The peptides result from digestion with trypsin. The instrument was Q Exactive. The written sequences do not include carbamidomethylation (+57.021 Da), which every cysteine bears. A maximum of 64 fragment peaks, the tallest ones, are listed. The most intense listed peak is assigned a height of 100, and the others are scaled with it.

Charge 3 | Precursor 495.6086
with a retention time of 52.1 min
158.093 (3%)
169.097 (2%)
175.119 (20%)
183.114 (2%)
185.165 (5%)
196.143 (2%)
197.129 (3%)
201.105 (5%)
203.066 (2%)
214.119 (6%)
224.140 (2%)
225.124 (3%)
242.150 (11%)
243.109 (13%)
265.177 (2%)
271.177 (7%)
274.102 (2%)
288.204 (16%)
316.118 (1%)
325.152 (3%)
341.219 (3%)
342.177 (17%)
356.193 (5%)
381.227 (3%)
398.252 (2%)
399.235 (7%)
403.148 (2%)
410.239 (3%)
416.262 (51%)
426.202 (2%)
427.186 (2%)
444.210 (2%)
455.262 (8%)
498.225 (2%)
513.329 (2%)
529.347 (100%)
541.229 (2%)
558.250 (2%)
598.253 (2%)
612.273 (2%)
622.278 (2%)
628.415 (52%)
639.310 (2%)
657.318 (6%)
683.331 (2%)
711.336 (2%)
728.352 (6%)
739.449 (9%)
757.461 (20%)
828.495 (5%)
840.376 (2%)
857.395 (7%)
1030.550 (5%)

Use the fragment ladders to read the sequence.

The precursor has m/z 495.6086 and charge 3+, which gives a neutral mass of 1483.804 Da.

In the y series, reading runs from the C-terminus and begins at water plus a proton (19.018):
y1 175.119: +156.101 = R
y2 288.204: +113.085 = L/I
y3 416.262: +128.058 = Q
y4 529.347: +113.085 = L/I
y5 628.415: +99.068 = V
y6 757.461: +129.046 = E
y7 828.495: +71.034 = A
y9 1030.550: +202.055 = a gap that may be D + S (this step gives no order)
Mass difference, last y ion to MH+: 454.26 = a gap (residues unknown)

b series read N-terminus first; origin at a proton (1.007):
b2 214.119: +213.112 = a gap that may be G + R, or N + V (this step gives no order)
b3 342.177: +128.058 = Q
b4 455.262: +113.085 = L/I
b6 657.318: +202.056 = a gap that may be D + S (this step gives no order)
b7 728.352: +71.034 = A
b8 857.395: +129.043 = E

Reading, N- to C-terminus: [213.112 Da]QL[202.056 Da]AEVLQLR (unresolved stretches are given as masses). Any L could be I.

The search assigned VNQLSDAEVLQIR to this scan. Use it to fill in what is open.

213.112 Da is VN, whose residues add up to 213.111.
202.056 Da is SD, whose residues add up to 202.059.
Calculated mass 1483.799 Da; observed 1483.804 Da.

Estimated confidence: 99%
Fragment ions: 158.09 = y1-NH3 | 175.12 = y1 | 203.07 = SD internal | 214.12 = b2 | 242.15 = QL internal | 243.11 = NQ internal | 265.18 = y4++ | 271.18 = y2-NH3 | 274.10 = SDA internal | 288.20 = y2 | 325.15 = b3-NH3 | 341.22 = VLQ internal | 342.18 = b3 | 356.19 = NQL internal | 398.25 = y3-H2O | 399.24 = y3-NH3 | 403.15 = SDAE internal | 416.26 = y3 | 444.21 = QLSD internal | 455.26 = b4 | 529.35 = y4 | 628.42 = y5 | 639.31 = b6-H2O | 657.32 = b6 | 711.34 = b7-NH3 | 728.35 = b7 | 739.45 = y6-H2O | 757.46 = y6 | 828.50 = y7 | 840.38 = b8-NH3 | 857.40 = b8 | 1030.55 = y9